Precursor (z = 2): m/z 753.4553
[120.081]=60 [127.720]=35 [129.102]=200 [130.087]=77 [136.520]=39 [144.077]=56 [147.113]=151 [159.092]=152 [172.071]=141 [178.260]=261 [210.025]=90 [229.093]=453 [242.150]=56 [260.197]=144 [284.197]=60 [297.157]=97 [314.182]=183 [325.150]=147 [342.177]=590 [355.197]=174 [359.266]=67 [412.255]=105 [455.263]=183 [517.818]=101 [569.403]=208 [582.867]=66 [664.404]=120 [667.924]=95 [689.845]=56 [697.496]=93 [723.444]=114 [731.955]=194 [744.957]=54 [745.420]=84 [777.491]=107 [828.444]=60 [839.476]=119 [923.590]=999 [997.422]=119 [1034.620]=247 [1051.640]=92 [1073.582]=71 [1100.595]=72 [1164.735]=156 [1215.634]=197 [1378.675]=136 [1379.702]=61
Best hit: [Carbamyl]-QGLLQPEKPIVLK 75%; else [Carbamyl]-QGILQPEKPIVLK 15%
Precursor neutral mass: 1504.896 Da
Assigned peaks for the leading candidate: y8 = 923.590; b3 = 342.177; b2 = 229.093; y9-NH3 = 1034.620; y5 = 569.403; y1-H2O = 129.102; a3 = 314.182; b4 = 455.263; int. PEK = 355.197; y10 = 1164.735; y1 = 147.113; b3-NH3 = 325.150; y2 = 260.197; b1 = 172.071; int. PEKPIV = 664.404; int. GLLQ = 412.255; y9-NH3²⁺ = 517.818; y12²⁺ = 667.924; y6 = 697.496; y1-NH3 = 130.087; y3 = 359.266; y10²⁺ = 582.867; int. GLL = 284.197; int. LQ = 242.150; a1 = 144.077

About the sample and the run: Sample from Mus musculus. Sample details: material: liver; time: adult; extract: 80S ribosome (monosome) proteins. Enzyme: trypsin. The instrument in this experiment was Orbitrap Fusion Lumos; ions were fragmented by HCD.